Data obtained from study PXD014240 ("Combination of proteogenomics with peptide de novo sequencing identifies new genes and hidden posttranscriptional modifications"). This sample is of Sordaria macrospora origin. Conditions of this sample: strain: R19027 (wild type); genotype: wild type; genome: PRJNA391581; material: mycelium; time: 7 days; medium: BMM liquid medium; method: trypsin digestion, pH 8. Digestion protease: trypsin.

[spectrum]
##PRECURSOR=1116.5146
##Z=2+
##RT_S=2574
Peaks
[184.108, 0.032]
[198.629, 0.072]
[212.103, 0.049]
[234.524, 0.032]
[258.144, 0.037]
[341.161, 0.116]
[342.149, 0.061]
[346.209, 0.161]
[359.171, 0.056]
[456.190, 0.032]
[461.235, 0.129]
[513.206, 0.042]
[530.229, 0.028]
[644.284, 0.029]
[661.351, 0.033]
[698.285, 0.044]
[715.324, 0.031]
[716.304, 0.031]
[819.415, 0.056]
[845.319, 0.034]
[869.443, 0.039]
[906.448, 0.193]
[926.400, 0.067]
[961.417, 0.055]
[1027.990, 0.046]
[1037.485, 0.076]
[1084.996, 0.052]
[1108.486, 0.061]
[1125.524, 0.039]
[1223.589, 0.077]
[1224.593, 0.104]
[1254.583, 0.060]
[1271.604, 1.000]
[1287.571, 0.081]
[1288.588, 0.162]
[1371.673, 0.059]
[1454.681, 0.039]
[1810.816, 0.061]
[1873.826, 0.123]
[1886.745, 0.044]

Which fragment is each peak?
346.21 (y3 +AQK), 461.24 (y4 +D), 661.35 (y6 +SL), 819.42 (y8 +GT), 906.45 (y9 +S), 1037.49 (y10 +M), 1271.60 (y12 +PH), 1873.83 (y19), 212.10 (b2 +NP), 359.17 (b3 +F), 530.23 (b6 +GGG), 644.28 (b7 +N), 715.32 (b8 +A), 961.42 (b10 +M[Oxidation]V), 258.14 (y2-NH3), 1254.58 (y12-NH3), 341.16 (b3-H2O), 342.15 (b3-NH3), 456.19 (b5-NH3), 513.21 (b6-NH3), 698.29 (b8-NH3), 845.32 (b9-NH3), 184.11 (a2)

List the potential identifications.
NPFGGGNAM[Oxidation]VPHMSGTSLDAQK
Confidence: high, 99%

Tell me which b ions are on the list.
b2, b3, b6, b7, b8 and b10.